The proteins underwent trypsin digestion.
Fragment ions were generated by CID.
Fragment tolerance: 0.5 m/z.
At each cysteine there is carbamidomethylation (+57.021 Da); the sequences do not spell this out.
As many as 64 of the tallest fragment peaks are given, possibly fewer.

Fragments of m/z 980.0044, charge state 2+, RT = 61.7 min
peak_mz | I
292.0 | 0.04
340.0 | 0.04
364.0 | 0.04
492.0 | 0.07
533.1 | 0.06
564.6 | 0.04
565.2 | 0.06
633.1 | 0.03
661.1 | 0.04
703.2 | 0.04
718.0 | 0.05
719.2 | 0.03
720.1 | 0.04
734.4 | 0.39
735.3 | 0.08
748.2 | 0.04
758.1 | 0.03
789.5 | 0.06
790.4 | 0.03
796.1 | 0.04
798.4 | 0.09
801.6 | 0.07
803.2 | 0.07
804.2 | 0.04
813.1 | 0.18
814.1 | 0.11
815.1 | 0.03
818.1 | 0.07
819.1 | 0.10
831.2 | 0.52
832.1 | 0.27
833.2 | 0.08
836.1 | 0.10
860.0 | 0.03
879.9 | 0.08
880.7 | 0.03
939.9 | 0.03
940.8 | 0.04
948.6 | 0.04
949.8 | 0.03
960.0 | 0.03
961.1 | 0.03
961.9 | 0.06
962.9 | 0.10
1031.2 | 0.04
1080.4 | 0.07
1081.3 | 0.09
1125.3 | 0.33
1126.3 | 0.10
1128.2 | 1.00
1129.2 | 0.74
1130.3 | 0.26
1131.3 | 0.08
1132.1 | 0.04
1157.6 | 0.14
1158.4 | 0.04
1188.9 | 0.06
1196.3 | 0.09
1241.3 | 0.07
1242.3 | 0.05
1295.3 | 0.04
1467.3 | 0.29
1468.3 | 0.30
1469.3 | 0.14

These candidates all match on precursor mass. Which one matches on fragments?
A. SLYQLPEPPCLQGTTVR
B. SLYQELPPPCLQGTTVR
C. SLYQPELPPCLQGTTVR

C, which is SLYQPELPPCLQGTTVR. Matched b and y fragment ions: 12 for A, 12 for B and 14 for C.

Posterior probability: 99%
Labelled peaks:
- y10, 1128.2
- y10 13C, 1129.2
- b7, 831.2
- y13++, 734.4
- y13 13C, 1468.3
- y13, 1467.3
- b7 13C, 832.1
- b7-H2O, 813.1
- y14++, 798.4
- y15++, 879.9
- b4, 492.0
- a7, 803.2
- y11, 1241.3
- y5, 533.1
- b6, 718.0
- y11 13C, 1242.3
- y6, 661.1
- y10++, 564.6
- y9, 1031.2
- b3, 364.0